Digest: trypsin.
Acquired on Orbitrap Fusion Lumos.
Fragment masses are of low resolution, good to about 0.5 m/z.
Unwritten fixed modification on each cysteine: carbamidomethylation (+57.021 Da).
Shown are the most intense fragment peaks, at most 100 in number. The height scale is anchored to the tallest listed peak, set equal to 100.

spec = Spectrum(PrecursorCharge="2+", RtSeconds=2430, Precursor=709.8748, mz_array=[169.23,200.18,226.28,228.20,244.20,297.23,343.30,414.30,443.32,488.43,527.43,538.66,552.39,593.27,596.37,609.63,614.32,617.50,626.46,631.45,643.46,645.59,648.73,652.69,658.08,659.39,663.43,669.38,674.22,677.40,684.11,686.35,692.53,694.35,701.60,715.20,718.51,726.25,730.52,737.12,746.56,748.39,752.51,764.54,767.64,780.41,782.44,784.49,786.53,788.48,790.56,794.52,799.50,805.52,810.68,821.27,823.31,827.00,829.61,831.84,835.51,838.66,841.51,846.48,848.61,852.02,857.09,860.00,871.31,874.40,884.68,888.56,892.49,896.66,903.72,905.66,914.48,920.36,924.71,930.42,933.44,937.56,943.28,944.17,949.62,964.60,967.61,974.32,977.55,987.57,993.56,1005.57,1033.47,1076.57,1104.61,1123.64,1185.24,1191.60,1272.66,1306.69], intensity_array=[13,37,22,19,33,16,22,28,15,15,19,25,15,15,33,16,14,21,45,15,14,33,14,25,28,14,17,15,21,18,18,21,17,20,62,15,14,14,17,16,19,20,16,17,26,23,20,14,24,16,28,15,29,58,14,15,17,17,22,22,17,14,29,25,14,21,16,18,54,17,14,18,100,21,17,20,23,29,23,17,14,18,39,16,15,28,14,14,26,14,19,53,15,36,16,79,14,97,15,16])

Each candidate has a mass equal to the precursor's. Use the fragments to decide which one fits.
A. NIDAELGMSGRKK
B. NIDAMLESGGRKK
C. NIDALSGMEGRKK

C.

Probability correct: 0.99
Fragment ions: 200.18: a2 | 228.20: b2 | 343.30: b3 | 414.30: b4 or y3-NH3 | 488.43: y4 | 527.43: b5 | 596.37: y11^2 | 614.32: b6 | 617.50: y5 | 748.39: y6 | 805.52: y7 | 892.49: y8 | 987.57: y9-H2O | 1005.57: y9 | 1076.57: y10 | 1191.60: y11 | 1272.66: b12